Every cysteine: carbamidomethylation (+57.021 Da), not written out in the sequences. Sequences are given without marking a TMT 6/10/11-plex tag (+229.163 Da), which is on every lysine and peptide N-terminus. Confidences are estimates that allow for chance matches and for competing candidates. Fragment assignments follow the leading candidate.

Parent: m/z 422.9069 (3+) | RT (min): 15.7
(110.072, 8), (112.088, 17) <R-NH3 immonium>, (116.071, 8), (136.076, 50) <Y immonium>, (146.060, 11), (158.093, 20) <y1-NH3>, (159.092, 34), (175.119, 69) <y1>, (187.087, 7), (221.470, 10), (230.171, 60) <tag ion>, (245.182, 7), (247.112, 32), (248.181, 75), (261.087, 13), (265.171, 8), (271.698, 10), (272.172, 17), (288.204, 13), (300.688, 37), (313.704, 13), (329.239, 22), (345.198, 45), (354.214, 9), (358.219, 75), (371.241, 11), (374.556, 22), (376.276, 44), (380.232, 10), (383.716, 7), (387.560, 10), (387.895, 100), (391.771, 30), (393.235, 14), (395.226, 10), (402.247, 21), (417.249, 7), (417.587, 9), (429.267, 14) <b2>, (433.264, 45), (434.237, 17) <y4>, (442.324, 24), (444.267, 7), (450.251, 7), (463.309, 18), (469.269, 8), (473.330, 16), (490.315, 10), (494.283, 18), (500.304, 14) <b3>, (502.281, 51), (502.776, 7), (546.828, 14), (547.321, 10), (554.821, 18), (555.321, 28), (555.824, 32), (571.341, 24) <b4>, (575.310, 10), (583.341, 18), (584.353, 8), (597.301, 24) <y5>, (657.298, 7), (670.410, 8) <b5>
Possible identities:
* QAAAVYSATR	secure
PTMs: only the fixed ones
Bond coverage: 6 of 9
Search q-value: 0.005
Precursor neutral mass: 1265.699 Da

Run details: Organism(s): Oceanidesulfovibrio marinus. Conditions of this sample: run type: fraction series; strain: CS1; material: cells. The sample was digested using trypsin. Note that the data were acquired on Q Exactive Plus with HCD fragmentation.